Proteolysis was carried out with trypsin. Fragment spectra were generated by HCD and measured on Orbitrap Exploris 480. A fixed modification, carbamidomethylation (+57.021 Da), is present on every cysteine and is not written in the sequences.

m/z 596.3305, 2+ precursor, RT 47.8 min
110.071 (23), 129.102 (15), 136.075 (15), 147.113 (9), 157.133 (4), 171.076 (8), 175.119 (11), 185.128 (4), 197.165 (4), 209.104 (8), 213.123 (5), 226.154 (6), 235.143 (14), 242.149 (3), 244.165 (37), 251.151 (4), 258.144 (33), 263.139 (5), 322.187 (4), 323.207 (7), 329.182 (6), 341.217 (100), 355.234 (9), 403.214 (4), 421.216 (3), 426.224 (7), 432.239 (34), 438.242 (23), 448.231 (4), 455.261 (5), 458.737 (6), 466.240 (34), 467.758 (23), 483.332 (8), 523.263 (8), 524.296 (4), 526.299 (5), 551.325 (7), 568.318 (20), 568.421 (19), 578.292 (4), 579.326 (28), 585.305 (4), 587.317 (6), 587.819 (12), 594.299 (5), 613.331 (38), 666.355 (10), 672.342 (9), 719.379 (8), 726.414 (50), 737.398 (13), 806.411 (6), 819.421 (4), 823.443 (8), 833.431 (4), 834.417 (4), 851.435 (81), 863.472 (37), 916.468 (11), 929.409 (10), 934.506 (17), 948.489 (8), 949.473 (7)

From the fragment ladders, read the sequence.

Precursor at m/z 596.3305 and 2+, hence neutral mass 1190.646 Da.

y ions: C-terminus first, starting mass water plus a proton (19.018):
y1 147.113: +128.095 = K
y2 244.165: +97.052 = P
y3 341.217: +97.052 = P
y4 455.261: +114.044 = N
y5 526.299: +71.038 = A
y6 613.331: +87.032 = S
y7 726.414: +113.083 = L/I
y8 863.472: +137.058 = H
y9 934.506: +71.034 = A
What remains between the final y ion and the whole peptide (MH+)? 257.15 = tentatively E + K, or R + T, order unknown

b ions: N-terminus first, starting mass one proton (1.007):
b? 258.144: +257.137 = tentatively E + K, or R + T, order unknown
b? 329.182: +71.038 = A
b? 466.240: +137.058 = H
b? 579.326: +113.086 = L/I
b? 666.355: +87.029 = S
b? 737.398: +71.043 = A
b? 851.435: +114.037 = N
b? 948.489: +97.054 = P
The whole peptide (MH+ - H2O) lies 225.15 above the last b ion, matching tentatively K + P, order unknown

From these steps alone: [257.137 Da]AHLSANPPK. L = Leu or Ile.

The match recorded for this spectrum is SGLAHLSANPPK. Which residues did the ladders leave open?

SGL accounts for the 257.137 gap (calc. 257.138).
Its calculated mass is 1190.641 Da, and the precursor gives 1190.646.

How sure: 99%
Marked peaks: y3+ (341.217), b9+ (851.435), y7+ (726.414), y6+ (613.331), y2+ (244.165), y8+ (863.472), y8++ (432.239), b5+ (466.240), b3+ (258.144), b6+ (579.326), immonium H (110.071), a5+ (438.242), y9++ (467.758), y9+ (934.506), y1-H2O+ (129.102), b8+ (737.398), parent-NH3++ (587.819), b7+ (666.355), y1+ (147.113), b10+ (948.489), int AH (209.104), b8-H2O+ (719.379), a9+ (823.443), y3-H2O+ (323.207), b9++ (426.224), y2-H2O+ (226.154), parent-H2O++ (587.317), b4+ (329.182), y5+ (526.299), y4+ (455.261), int LAH (322.187), y10++ (524.296), int HL (251.151), b9-H2O+ (833.431), b9-NH3+ (834.417), int LA (185.128), int LA-CO (157.133), b5-H2O+ (448.231), int GLA (242.149)